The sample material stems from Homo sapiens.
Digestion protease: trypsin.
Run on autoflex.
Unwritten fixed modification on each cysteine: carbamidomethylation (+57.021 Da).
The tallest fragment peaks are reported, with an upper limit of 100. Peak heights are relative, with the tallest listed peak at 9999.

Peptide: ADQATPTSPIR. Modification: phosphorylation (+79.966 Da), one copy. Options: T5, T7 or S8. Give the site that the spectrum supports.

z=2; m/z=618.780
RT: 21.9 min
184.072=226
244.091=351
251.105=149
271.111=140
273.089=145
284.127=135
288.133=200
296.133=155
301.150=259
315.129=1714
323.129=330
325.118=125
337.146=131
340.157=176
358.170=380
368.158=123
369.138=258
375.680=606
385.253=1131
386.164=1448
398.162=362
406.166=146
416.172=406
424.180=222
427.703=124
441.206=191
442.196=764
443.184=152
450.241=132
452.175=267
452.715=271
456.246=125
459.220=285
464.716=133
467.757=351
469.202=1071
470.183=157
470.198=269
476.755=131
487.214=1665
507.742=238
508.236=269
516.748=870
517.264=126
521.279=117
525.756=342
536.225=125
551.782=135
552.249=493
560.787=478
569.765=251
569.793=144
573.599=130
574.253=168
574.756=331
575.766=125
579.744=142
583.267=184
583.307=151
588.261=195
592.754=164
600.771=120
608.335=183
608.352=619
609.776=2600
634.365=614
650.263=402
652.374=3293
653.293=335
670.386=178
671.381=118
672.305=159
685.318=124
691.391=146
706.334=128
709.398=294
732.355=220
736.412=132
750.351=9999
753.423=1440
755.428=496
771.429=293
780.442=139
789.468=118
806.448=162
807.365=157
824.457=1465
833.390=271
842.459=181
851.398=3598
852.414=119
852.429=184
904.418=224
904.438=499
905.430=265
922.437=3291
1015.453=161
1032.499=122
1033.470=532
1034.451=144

y4 at 552.249 and b7 at 685.318: consistent with S8, not with T7. The observation of y6(2+) at 375.680, b5 at 487.214 and y6 at 750.351 is consistent with S8 and inconsistent with T5. The site is S8, that is, ADQATPTS(ph)PIR.

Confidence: 99%
Ions assigned:
internal-DQ 244.091
internal-QAT 301.150
b3 315.129
a4 358.170
b4-H2O 368.158
b4-NH3 369.138
y6(2+) 375.680
y3 385.253
b4 386.164
y8-H2O(2+) 452.715
a5 459.220
b5-H2O 469.202
b5-NH3 470.183
b5 487.214
y9-H2O(2+) 516.748
y9(2+) 525.756
y4 552.249
precursor-H3PO4(2+) 569.793
y10-H2O(2+) 574.253
y10-NH3(2+) 574.756
y10(2+) 583.267
precursor-H2O(2+) 609.776
y6-H3PO4 652.374
y5 653.293
b7 685.318
y6-H2O 732.355
y6 750.351
y7-H3PO4 753.423
y8-H3PO4 824.457
y7-H2O 833.390
y7 851.398
y8-H2O 904.438
y8-NH3 905.430
y8 922.437
y9-H2O 1032.499
y9-NH3 1033.470